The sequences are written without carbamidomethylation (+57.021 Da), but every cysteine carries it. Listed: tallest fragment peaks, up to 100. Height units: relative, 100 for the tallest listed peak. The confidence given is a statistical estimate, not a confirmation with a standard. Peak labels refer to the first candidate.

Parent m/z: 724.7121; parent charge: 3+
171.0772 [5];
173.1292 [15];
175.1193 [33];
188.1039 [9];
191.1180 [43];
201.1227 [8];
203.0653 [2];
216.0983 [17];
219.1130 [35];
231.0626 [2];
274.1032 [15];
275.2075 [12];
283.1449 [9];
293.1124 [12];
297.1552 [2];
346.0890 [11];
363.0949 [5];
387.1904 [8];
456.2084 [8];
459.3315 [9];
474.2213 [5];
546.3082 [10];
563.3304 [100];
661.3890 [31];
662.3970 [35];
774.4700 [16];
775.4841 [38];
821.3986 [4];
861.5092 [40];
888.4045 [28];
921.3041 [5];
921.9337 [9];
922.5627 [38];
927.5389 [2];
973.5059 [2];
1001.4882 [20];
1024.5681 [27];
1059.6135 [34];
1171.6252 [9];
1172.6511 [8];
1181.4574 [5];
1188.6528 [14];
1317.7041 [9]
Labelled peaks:
275.2075 y2
459.3315 y4
661.3890 y6
774.4700 y7
861.5092 y8
1024.5681 y9
1171.6252 y10
216.0983 b2
888.4045 b8
1001.4882 b9
297.1552 b3-H2O
188.1039 a2
274.1032 int. SDA
387.1904 int. ISDA
Putative peptide: NTVNSKDEIFYSISDALKK, 99%
Elemental formula: C96H154N24O33; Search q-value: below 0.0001; From protein: Serine/threonine-protein kinase VPS15 (VPS15, Q9M0E5); Residues: 380-398; Neutral mass: 2171.114 Da; Stretches of unproven order: N1-T2, V3-E8, S14-D15, A16-L17
Apparently also in the isolation window: FALSDCYEEHFLVPYKR (3+), giving y1 175.1193, b2 219.1130, y4 563.3304, y5 662.3970, y6 775.4841, y8 1059.6135, y9 1188.6528

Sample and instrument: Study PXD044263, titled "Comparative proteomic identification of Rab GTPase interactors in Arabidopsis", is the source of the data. The sample was obtained from Arabidopsis thaliana. The study sought candidate interactors of post-Golgi Rab GTPases in Arabidopsis roots. GFP-tagged RAB-A5c, RAB-A2a and RAB-G3f were pulled down with anti-GFP beads from crosslinked microsomes, with untagged wild-type Col-0 plants as control, about three replicates per line. Interactor lists were ranked by comparing the proteomes. Proteolysis: trypsin. Spectrometer: Q Exactive.